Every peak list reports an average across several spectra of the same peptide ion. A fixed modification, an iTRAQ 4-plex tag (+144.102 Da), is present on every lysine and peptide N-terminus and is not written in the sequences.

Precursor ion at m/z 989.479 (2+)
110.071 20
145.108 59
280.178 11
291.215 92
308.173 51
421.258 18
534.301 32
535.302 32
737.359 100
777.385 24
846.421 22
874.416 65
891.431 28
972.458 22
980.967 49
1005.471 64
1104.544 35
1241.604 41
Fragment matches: {"291.215": "y1", "534.301": "y3", "777.385": "y5", "891.431": "y6", "1005.471": "y7", "1104.544": "y8", "1241.604": "y9", "308.173": "b1", "421.258": "b2", "535.302": "b3", "737.359": "b5", "874.416": "b6", "280.178": "a1", "846.421": "a6", "980.967": "parent-NH3++", "110.071": "immonium H", "145.108": "cleaved tag"}
Likeliest peptide: YLNSDHVNNNENEK (99%)
Molecular formula: C77[13C]6H128N24[15N]2O30
Theoretical neutral mass: 1976.9432 Da
Bond coverage: 10 of 13
Stretches of unproven order: S4-D5, N10-E11, N12-E13

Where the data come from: The specimen is from Plasmodium falciparum. Precursors were fragmented using HCD.